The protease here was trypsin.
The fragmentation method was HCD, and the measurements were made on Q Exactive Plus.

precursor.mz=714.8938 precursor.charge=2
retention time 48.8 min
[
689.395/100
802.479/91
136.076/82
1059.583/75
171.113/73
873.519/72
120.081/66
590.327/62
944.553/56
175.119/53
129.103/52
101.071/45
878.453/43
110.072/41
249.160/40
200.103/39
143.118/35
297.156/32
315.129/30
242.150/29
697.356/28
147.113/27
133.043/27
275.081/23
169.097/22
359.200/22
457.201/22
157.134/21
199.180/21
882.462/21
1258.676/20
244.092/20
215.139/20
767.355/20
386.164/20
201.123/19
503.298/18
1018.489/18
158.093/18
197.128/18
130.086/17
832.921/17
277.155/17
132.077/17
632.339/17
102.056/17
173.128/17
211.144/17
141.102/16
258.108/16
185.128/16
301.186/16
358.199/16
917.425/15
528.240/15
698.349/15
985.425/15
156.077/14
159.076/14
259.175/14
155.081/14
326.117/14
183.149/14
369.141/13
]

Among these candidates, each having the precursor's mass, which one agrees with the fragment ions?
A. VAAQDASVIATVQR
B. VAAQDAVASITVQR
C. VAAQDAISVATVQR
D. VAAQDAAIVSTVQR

D
Matched fragment ions of the b and y series: 8 for A, 8 for B, 8 for C and 11 for D.

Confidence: 99%
Identified fragments: 689.395 y6, 802.479 y7, 1059.583 y10, 171.113 b2, 873.519 y8, 590.327 y5, 944.553 y9, 175.119 y1, 101.071 imm Q, 143.118 a2, 315.129 int(AQD), 242.150 b3, 1258.676 y12, 386.164 int(AAQD), 503.298 y4, 158.093 y1-NH3, 258.108 int(DAA)